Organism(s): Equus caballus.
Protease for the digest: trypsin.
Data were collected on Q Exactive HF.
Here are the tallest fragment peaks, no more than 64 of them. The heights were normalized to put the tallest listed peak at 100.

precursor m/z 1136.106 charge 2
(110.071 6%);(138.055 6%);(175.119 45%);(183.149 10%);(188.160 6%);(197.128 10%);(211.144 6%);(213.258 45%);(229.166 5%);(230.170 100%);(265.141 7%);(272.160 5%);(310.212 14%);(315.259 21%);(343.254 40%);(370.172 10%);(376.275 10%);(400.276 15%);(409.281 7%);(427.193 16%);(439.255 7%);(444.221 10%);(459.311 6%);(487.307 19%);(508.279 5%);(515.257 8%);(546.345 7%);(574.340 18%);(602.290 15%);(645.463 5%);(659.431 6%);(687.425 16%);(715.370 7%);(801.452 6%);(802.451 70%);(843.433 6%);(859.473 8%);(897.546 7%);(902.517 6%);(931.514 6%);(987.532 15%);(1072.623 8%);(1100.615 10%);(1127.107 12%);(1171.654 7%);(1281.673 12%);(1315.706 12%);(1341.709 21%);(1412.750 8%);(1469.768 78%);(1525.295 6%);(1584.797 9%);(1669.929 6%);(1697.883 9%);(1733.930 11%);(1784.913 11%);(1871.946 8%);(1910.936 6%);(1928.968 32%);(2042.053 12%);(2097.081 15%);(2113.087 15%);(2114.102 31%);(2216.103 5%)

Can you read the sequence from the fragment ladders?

Charge 2+ and m/z 1136.106 put the neutral mass of the precursor at 2270.197 Da.

In the y series, reading runs from the C-terminus and begins at water plus a proton (19.018):
y1 175.119: +156.101 = R
y(n) 444.221: +269.102 = an unread stretch
y(n) 515.257: +71.036 = A
y(n) 602.290: +87.033 = S
y(n) 715.370: +113.080 = L/I
y(n) 843.433: +128.063 = Q
y(n) 1341.709: +498.276 = an unread stretch
y(n) 1412.750: +71.041 = A
y(n) 1469.768: +57.018 = G
y(n) 1584.797: +115.029 = D
y(n) 1697.883: +113.086 = L/I
y(n) 1784.913: +87.030 = S
y(n) 1871.946: +87.033 = S
y(n) 1928.968: +57.022 = G
From the end of the y ladder to the whole peptide (MH+): 342.24 = L/I with the terminal +229.16

b series, reading in from the N-terminus, initial value a proton (1.007):
b1 343.254: +342.247 = L/I with the terminal +229.16
b2 400.276: +57.022 = G
b3 487.307: +87.031 = S
b4 574.340: +87.033 = S
b5 687.425: +113.085 = L/I
b6 802.451: +115.026 = D
b7 859.473: +57.022 = G
b(n) 987.532: +128.059 = a gap that may be Q, or A + G (this step gives no order)
b(n) 1100.615: +113.083 = L/I
b(n) 1171.654: +71.039 = A
b(n) 1315.706: +144.052 = a gap that may be G + S (this step gives no order)
b(n) 1669.929: +354.223 = an unread stretch

b 987.532 plus y 1341.709 differs from the neutral mass plus two protons by 57.03 = G
b 1315.706 plus y 843.433 differs from the neutral mass plus two protons by 113.07 = L/I

The steps fix (tmt)-LGSSLDGAGLA[144.052]LQLSA[269.102]R, where a mass stands for residues that they leave open. I and L are not distinguished.

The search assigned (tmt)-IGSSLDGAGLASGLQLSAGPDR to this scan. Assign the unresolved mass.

The gap of 144.052 is SG, calculated 144.053.
The gap of 269.102 is GPD, calculated 269.101.
The whole peptide comes to 2270.207 Da, against 2270.197 measured.

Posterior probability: 99%
Fragment assignments: 175.12 (y1), 230.17 (cleaved tag), 272.16 (int(LAS)), 315.26 (a1), 343.25 (b1), 370.17 (y3-NH3), 400.28 (b2), 427.19 (y4-NH3), 444.22 (y4), 459.31 (a3), 487.31 (b3), 515.26 (y5), 546.35 (a4), 574.34 (b4), 602.29 (y6), 659.43 (a5), 687.43 (b5), 715.37 (y7), 802.45 (b6), 843.43 (y8), 859.47 (b7), 987.53 (b9), 1072.62 (a10), 1100.62 (b10), 1127.11 (prec-H2O(2+)), 1171.65 (b11), 1315.71 (b13), 1341.71 (y14), 1412.75 (y15), 1469.77 (y16), 1584.80 (y17), 1669.93 (b16), 1697.88 (y18), 1784.91 (y19), 1871.95 (y20), 1928.97 (y21)